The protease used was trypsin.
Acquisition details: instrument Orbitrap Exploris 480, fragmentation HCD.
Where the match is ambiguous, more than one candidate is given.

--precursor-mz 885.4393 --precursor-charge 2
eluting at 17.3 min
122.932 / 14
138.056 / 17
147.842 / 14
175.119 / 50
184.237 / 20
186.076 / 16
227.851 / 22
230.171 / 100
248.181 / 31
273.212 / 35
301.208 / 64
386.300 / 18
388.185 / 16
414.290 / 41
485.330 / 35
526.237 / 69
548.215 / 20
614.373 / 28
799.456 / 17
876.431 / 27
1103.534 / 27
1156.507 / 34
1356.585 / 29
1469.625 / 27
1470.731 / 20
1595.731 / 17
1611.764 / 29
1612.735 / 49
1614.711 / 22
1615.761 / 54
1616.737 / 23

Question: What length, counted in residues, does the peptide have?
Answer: 14 residues.

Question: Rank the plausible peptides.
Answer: [TMT6plex]-ALAEGQSC[Carbamidomethyl]GVYTER
Match confidence: 0.99

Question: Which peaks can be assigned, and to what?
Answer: 175.119 y1, 230.171 tag ion, 273.212 a1, 301.208 b1, 386.300 a2, 388.185 y3-NH3, 414.290 b2, 485.330 b3, 614.373 b4, 799.456 b6, 876.431 precursor-H2O++, 1103.534 b9, 1156.507 y10, 1356.585 y12